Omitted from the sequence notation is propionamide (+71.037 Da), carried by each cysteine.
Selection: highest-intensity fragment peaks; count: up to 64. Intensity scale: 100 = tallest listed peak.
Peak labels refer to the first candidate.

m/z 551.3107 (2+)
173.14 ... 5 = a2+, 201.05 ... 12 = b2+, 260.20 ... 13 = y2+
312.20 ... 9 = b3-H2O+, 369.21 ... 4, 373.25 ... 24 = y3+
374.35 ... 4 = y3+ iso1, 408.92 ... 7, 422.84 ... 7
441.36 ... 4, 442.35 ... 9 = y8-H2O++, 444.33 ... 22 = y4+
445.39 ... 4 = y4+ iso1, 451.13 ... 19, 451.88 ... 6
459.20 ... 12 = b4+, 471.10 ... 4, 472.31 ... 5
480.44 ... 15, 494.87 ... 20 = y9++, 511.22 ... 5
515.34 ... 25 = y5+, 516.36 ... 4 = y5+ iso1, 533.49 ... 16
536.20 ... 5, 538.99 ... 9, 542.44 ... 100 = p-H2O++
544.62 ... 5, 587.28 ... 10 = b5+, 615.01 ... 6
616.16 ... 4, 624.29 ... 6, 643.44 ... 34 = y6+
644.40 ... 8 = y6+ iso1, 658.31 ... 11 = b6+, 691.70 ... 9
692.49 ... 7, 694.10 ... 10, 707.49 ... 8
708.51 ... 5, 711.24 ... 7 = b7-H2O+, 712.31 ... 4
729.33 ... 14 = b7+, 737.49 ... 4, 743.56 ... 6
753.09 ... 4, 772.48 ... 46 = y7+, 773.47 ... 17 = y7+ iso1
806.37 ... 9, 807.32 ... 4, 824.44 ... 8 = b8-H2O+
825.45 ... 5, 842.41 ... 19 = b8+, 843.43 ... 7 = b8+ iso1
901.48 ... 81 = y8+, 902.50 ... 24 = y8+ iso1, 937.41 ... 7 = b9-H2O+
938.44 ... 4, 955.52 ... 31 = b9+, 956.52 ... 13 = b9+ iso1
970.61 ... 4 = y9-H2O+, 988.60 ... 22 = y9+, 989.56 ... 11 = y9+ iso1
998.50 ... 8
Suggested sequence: LSEEQAALIK
P(correct): 0.99
Monoisotopic mass: 1100.6077 Da
Mass error: -0.8 ppm
Bond coverage: 9 of 9
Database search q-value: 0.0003
Observed mass: 1100.607 Da
Order not shown by the fragments: none

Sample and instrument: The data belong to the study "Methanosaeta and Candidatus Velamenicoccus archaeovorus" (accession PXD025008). The sample: run type: fraction series; organism: Methanosaeta and Candidatus Velamenicoccus archaeovorus (enrichment culture); material: cells; medium: methanogenic medium with limonene as carbon source; fraction: gel slice 10. The protease here was trypsin. Fragmentation was carried out by CID, with LTQ Orbitrap Velos as the instrument. Fragment tolerance: 0.5 m/z.